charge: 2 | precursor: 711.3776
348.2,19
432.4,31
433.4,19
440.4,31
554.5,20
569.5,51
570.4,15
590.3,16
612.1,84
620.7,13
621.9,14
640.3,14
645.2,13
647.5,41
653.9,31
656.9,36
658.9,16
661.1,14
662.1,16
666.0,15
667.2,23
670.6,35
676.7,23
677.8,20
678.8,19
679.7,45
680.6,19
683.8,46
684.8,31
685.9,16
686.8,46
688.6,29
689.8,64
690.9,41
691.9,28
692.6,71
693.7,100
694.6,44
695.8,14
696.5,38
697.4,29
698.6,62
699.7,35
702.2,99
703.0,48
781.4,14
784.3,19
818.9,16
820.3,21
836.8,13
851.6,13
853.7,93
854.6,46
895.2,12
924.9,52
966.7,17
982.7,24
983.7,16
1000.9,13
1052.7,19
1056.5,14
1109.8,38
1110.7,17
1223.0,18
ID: AQIGQAPTTNPAPR - 99%
Modifications: none
Precursor error: -1.1 ppm
Backbone bonds with an ion: 7 of 13
Stretches of unproven order: A1-Q2, P7-T9, P11-R14
Assigned peaks:
precursor-H2O 2+: 702.2
y8: 853.7
y12 2+: 612.1
y9: 924.9
b6: 569.5
y8 iso1: 854.6
y11: 1109.8
y4: 440.4
b10: 982.7
y5: 554.5
y10: 1052.7
y11 iso1: 1110.7
b10 iso1: 983.7
b6 iso1: 570.4
b9-NH3: 851.6

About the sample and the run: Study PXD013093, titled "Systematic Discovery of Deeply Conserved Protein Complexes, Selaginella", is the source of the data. The biological source of the sample is Selaginella moellendorffii. Sample details: run type: fraction series; material: green tissue; extract: native protein extract, size exclusion chromatography; fraction: SEC fraction 04. Digestion was done with trypsin. Acquisition instrument: Orbitrap Fusion Lumos. Fragment tolerance: 0.5 m/z.